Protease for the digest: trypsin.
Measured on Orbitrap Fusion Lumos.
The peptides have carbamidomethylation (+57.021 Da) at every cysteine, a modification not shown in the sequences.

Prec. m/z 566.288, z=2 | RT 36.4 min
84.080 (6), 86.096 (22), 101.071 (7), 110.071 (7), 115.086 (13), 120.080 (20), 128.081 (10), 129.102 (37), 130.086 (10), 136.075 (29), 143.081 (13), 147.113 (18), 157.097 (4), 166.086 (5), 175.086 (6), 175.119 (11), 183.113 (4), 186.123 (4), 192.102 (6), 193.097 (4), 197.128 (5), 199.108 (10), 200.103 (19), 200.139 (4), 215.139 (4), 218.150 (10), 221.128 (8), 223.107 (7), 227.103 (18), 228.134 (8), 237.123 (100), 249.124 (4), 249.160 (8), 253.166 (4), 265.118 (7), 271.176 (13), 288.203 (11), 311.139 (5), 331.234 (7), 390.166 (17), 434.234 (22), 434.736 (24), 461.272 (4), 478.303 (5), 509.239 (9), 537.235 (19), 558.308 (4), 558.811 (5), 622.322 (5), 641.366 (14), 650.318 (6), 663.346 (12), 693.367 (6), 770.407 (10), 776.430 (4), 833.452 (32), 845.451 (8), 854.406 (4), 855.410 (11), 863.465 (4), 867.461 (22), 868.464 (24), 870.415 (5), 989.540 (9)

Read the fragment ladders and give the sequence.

The precursor m/z of 566.288 at charge 2+ translates to a neutral mass of 1130.561 Da.

y ladder (C-terminus first), start = water + proton (19.018):
y1 147.113: +128.095 = K
y2 218.150: +71.037 = A
y3 331.234: +113.084 = L/I
y4 478.303: +147.069 = F
y5 641.366: +163.063 = Y
y6 770.407: +129.041 = E
y7 867.461: +97.054 = P
Step from the final y ion to the whole peptide (MH+): 264.11 = possibly T + Y (order not shown)

Combined: <gap 264.11>PEYFLAK. These steps give only the mass of each gap. Read L as L or I.

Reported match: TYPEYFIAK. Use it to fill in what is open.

264.11 = TY (calculated 264.111)
Peptide mass: 1130.565 Da (calculated).

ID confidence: near certain
Matched peaks: {"immonium K-NH3": 84.080, "immonium L/I": 86.096, "immonium F": 120.080, "y1-H2O": 129.102, "y1-NH3": 130.086, "immonium Y": 136.075, "y1": 147.113, "y2-H2O": 200.139, "y2": 218.150, "a2": 237.123, "b2": 265.118, "y3": 331.234, "YPE internal": 390.166, "y7²⁺": 434.234, "y7²⁺ M+1": 434.736, "y4-NH3": 461.272, "y4": 478.303, "PEYF internal": 537.235, "y5": 641.366, "PEYFI internal": 650.318, "y6": 770.407, "y7": 867.461, "y7 M+1": 868.464}